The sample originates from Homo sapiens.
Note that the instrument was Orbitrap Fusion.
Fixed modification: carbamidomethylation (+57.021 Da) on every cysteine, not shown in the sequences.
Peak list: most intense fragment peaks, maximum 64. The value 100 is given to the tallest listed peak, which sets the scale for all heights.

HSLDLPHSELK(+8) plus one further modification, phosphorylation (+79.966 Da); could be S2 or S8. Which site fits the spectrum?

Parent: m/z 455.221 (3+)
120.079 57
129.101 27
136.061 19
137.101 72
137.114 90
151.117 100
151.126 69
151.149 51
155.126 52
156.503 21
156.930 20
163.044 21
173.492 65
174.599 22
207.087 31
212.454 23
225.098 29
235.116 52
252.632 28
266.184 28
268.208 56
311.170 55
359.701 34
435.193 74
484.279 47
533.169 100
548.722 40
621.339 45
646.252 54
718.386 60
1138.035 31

Assigned site S2: HS(ph)LDLPHSELK(+8). S2 accounts for y5 2+ at 311.170, b4 at 533.169 and y6 at 718.386, which S8 cannot do.

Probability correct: 99%
Fragment matches: y1-H2O 137.114; y1 155.126; b2-H3PO4 207.087; int HS 225.098; int PH 235.116; y2 268.208; y5 2+ 311.170; y6 2+ 359.701; b4-H3PO4 435.193; y4 484.279; b4 533.169; b9 2+ 548.722; y5 621.339; b5 646.252; y6 718.386